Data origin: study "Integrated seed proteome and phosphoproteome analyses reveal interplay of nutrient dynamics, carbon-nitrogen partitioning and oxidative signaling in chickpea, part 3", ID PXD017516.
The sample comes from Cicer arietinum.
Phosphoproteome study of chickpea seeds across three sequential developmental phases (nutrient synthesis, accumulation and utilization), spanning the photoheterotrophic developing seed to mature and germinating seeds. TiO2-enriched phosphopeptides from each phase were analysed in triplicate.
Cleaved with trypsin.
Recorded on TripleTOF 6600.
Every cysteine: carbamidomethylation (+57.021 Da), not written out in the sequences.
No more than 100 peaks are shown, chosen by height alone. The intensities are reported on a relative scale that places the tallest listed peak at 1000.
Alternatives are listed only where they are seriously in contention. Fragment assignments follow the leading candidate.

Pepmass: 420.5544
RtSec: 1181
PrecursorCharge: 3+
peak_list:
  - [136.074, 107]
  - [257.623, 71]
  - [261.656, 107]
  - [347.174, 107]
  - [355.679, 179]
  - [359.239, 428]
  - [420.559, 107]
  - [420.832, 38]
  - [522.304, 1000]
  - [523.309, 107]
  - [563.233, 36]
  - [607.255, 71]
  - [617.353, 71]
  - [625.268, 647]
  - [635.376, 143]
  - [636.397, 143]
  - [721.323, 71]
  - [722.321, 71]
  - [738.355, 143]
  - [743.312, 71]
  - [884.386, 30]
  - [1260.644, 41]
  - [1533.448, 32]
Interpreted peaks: 359.24 = y3 +AIR; 522.30 = y4 +Y; 261.66 = y4++; 635.38 = y5 +I; 625.27 = b7; 738.36 = b8 +I; 607.26 = b7-H2O; 721.32 = b8-NH3; 884.39 = b9-NH3; 136.07 = imm. Y; 523.31 = y4 isotope
Assignment: GGGHTSQIYAIR
Assignment confidence: fairly high
Modifications: none; Calculated mass: 1258.6418 Da; Error: -0.4 ppm; Matched intensity: 75%; Bonds covered: 3 of 11; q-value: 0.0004; Neutral mass: 1258.641 Da